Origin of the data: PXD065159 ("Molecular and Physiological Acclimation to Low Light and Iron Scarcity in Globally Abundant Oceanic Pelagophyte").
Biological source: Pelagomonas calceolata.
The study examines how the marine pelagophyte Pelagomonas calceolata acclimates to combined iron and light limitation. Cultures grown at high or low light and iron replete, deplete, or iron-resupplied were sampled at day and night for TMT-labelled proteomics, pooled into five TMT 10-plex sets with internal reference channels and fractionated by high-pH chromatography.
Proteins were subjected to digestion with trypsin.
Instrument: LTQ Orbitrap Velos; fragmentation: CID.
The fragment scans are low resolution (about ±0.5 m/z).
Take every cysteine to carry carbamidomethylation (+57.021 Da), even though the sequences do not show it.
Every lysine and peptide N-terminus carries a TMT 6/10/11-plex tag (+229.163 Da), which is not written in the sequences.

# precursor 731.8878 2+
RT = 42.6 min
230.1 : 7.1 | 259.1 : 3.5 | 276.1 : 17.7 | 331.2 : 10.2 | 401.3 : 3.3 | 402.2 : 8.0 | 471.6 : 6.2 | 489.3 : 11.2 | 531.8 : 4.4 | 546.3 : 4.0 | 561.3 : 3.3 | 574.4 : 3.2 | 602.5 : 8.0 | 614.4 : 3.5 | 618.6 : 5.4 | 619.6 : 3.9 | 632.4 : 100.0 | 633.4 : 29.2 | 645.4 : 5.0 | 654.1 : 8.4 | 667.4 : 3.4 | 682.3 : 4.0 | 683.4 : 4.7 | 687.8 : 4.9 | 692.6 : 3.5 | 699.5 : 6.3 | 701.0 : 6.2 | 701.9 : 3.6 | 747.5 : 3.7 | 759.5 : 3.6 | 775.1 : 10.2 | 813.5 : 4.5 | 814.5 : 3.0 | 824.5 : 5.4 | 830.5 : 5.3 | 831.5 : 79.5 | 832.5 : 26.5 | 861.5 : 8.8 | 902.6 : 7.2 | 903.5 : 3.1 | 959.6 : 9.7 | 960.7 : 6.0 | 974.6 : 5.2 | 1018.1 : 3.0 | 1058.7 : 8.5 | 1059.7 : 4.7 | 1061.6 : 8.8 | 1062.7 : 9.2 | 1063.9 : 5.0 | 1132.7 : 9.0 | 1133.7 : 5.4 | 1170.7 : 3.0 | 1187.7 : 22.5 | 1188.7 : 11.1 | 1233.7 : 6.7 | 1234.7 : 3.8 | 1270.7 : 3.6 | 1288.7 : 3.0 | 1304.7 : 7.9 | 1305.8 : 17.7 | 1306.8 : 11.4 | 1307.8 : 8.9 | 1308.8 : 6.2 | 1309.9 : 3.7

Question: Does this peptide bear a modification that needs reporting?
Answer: No, none to report.

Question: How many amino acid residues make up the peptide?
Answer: Number of residues: 12.

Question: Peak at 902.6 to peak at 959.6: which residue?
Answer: Difference 57.0, in line with glycine (G) (residue mass 57.0).

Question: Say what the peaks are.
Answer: y2 at 276.1, y5 at 561.3, y6 at 632.4, y7 at 747.5, y8 at 861.5, y9 at 974.6, y10 at 1061.6, y11 at 1132.7, b1 at 331.2, b2 at 402.2, b3 at 489.3, b4 at 602.5, b6 at 831.5, b7 at 902.6, b8 at 959.6, b9 at 1058.7, b10 at 1187.7, b11 at 1288.7, y2-17 at 259.1, y6-18 at 614.4, b5-17 at 699.5, b6-18 at 813.5, b10-17 at 1170.7, b11-18 at 1270.7, a4 at 574.4, y6 isotope at 633.4, b6 isotope at 832.5, b7 isotope at 903.5, b8 isotope at 960.7, b9 isotope at 1059.7, y11 isotope at 1133.7, b10 isotope at 1188.7

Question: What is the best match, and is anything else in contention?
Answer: TASLNDAGVETR
Probability correct: 99%
Alternatives: n/a